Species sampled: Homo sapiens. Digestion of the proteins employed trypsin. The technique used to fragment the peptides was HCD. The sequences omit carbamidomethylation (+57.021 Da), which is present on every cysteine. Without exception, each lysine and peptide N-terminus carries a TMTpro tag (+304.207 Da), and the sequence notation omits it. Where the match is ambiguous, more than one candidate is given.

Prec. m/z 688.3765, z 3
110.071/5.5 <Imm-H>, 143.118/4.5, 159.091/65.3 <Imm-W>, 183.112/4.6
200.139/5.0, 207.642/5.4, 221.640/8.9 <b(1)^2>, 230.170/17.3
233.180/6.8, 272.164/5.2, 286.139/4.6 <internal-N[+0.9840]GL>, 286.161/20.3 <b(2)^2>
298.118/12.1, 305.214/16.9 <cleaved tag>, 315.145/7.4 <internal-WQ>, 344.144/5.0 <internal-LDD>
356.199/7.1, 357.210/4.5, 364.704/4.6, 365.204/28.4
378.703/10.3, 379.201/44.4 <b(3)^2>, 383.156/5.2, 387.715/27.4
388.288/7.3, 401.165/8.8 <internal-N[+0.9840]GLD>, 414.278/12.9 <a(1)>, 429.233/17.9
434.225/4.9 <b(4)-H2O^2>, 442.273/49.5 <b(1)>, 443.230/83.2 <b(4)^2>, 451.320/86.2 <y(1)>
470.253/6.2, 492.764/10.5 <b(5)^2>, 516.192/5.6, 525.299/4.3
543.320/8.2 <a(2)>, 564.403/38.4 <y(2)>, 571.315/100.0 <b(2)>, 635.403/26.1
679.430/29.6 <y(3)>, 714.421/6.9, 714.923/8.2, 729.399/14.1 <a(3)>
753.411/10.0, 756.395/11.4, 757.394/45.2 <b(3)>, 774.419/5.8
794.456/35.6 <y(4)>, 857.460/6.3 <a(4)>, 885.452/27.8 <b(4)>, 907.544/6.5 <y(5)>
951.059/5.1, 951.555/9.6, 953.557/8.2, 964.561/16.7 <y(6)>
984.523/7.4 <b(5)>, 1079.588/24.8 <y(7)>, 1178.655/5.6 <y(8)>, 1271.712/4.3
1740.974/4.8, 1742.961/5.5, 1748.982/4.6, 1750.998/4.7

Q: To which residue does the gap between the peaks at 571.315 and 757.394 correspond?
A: With a residue mass of 186.079, tryptophan (W) matches the gap of 186.079.

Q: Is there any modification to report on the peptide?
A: Yes. On the peptide: deamidation on N6.

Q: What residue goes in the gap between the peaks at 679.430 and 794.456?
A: Observed difference: 115.026. Matching residue: aspartate (D). Residue mass: 115.027.

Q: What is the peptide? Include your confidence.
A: HEWQVN[+0.9840]GLDDIK [0.99]

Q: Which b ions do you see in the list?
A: b1, b2, b3, b4 and b5.